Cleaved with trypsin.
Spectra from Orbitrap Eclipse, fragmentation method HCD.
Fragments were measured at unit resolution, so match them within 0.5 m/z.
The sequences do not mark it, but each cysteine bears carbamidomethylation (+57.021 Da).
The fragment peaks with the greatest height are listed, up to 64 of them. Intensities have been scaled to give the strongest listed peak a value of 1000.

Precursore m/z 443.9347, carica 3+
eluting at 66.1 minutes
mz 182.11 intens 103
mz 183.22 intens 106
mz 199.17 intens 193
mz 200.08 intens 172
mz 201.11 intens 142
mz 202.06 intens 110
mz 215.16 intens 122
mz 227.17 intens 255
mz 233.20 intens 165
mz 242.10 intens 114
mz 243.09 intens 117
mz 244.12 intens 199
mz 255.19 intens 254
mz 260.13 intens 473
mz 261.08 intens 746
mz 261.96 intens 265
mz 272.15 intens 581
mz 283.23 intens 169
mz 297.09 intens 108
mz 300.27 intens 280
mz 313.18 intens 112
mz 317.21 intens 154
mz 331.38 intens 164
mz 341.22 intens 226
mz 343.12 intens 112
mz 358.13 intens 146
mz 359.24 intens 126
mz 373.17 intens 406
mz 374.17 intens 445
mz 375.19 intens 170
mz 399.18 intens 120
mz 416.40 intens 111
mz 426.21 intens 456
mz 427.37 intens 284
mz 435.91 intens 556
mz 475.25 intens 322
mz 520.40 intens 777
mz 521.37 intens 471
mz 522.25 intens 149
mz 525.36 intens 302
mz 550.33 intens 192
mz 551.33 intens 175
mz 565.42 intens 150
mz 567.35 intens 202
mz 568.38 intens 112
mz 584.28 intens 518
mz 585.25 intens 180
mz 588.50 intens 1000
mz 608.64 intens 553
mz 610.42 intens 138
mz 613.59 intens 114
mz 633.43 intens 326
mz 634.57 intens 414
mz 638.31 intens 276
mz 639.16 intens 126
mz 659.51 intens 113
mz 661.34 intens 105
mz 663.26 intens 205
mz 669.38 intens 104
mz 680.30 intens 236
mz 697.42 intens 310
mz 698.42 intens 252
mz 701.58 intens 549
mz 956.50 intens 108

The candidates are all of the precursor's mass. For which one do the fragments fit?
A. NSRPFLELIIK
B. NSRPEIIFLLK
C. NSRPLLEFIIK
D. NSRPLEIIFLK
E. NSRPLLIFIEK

NSRPEIIFLLK, candidate B.

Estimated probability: 99%
Assigned peaks:
242.10: y2-H2O
260.13: y2
317.21: y5²⁺
358.13: b3
373.17: y3
374.17: y6²⁺
520.40: y4
584.28: b5
585.25: b5 iso1
608.64: y10²⁺
633.43: y5
697.42: b6